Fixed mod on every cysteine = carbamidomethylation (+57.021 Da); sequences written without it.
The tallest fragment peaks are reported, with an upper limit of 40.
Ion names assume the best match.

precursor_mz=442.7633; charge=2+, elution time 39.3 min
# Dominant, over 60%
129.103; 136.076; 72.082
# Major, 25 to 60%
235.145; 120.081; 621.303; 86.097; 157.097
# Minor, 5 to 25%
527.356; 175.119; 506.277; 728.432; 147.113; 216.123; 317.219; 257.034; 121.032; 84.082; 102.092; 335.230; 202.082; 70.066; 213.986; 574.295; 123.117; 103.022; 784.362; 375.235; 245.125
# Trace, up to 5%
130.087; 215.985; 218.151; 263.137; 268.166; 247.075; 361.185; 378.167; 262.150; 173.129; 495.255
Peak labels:
- 147.113: y(1) +K
- 317.219: y(3) +GI
- 527.356: y(5) +PI
- 728.432: y(7) +SN
- 157.097: b(2) +GV
- 130.087: y(1)-17
- 129.103: a(2)
- 202.082: SN internal
- 268.166: PIG internal
- 70.066: imm(P)
- 72.082: imm(V)
- 84.082: imm(K-17)
- 86.097: imm(L/I)
Peptide: GVSNPIGIK
Estimated probability: 0.99
Formula: C39H69N11O12
Calculated mass: 883.5127 Da
Matched intensity: 48%
Bonds covered: 4 of 8
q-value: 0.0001
Protein match: Phospho-2-dehydro-3-deoxyheptonate aldolase (Esi_0145_0051, D8LFA5)
Location: 348-356
Precursor neutral mass: 883.512 Da
Order not fixed by the main ion series: G1-V2, S3-N4, P5-I6, G7-I8
Probable second peptide in the scan: VYDMISR, charge 2, m/z 442.22; its peaks: y(1) 175.119, y(2) 262.150, b(2) 263.137, y(3) 375.235, b(3) 378.167, y(4) 506.277, y(5) 621.303, y(6) 784.362

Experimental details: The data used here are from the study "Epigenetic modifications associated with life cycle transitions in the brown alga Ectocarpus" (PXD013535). Origin (species): Ectocarpus siliculosus. Sample conditions: strain: Ec32; material: histones from isolated nuclei; extract: acid-extracted histones, SDS-PAGE gel band, protease digest. The digestion used trypsin. Instrument: Q Exactive HF-X, HCD.